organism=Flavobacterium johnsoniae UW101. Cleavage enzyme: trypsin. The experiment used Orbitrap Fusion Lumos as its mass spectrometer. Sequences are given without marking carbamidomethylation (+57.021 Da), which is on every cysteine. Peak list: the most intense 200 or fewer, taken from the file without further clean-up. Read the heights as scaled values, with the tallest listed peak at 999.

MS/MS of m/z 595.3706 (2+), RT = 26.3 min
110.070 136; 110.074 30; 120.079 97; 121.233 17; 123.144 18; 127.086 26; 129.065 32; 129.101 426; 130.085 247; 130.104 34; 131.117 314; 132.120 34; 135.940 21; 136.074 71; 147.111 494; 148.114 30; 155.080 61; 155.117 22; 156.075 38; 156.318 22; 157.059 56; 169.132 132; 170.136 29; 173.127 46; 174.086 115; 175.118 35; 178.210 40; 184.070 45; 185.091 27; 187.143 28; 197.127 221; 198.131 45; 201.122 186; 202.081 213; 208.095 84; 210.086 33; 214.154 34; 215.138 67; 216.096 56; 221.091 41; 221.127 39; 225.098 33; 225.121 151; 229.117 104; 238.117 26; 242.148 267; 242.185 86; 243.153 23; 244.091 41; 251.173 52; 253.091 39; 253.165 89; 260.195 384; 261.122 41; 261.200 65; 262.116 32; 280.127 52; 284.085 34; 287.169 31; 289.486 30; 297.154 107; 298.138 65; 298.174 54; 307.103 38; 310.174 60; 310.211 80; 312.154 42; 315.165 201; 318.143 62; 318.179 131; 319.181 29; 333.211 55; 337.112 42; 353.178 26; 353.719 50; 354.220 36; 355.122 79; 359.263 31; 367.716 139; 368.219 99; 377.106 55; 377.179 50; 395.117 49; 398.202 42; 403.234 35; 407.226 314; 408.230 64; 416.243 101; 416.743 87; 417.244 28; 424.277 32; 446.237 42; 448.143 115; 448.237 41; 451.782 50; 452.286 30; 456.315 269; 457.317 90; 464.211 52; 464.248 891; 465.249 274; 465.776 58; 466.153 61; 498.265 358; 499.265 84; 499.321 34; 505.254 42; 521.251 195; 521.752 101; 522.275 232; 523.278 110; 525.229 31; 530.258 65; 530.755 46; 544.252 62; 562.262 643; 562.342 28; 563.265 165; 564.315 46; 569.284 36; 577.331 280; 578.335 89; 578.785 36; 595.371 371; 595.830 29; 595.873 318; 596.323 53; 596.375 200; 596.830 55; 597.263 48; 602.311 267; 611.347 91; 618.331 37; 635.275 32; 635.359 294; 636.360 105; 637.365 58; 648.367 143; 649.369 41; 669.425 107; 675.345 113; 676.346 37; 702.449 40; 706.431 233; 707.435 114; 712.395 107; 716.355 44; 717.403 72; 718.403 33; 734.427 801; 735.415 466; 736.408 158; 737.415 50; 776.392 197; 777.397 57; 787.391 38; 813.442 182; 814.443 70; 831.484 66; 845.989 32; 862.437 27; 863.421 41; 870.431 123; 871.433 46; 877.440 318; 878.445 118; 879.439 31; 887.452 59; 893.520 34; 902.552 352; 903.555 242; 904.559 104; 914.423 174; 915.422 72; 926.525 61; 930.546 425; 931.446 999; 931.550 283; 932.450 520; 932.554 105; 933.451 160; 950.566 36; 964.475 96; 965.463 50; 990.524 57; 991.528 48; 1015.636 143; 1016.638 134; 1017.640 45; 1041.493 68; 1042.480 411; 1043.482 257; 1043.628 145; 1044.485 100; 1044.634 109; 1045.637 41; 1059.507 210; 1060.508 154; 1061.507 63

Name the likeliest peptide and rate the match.
IRHDLVPVLK (prob. 0.99)

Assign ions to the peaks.
  110.070 imm(H)
  129.101 y1-H2O
  130.085 y1-NH3
  130.104 y1-H2O iso1
  147.111 y1
  148.114 y1 iso1
  242.185 y2-H2O
  253.165 b2-NH3
  260.195 y2
  261.200 y2 iso1
  310.211 int. LVP
  318.179 b5²⁺
  359.263 y3
  367.716 b6²⁺
  368.219 b6²⁺ iso1
  416.243 b7²⁺
  416.743 b7²⁺ iso1
  417.244 b7²⁺ iso2
  456.315 y4
  457.317 y4 iso1
  465.776 b8²⁺
  505.254 b4-NH3
  522.275 b4
  523.278 b4 iso1
  595.371 prec²⁺
  595.873 prec²⁺ iso1
  596.375 prec²⁺ iso2
  618.331 b5-NH3
  635.359 b5
  636.360 b5 iso1
  637.365 b5 iso2
  706.431 a6
  707.435 a6 iso1
  717.403 b6-NH3
  718.403 b6-NH3 iso1
  734.427 b6
  831.484 b7
  902.552 a8
  903.555 a8 iso1
  904.559 a8 iso2
  930.546 b8
  931.550 b8 iso1
  932.554 b8 iso2
  1015.636 a9
  1016.638 a9 iso1
  1017.640 a9 iso2
  1043.628 b9
  1044.634 b9 iso1
  1045.637 b9 iso2
Probably mixed in: NSLTTLPM[Oxidation]GGGK, charge 2, m/z 596.30; its peaks: b2 202.081, b3 315.165, y6 562.262, y7 675.345, y8 776.392, y9 877.440, b9 931.446, y10 990.524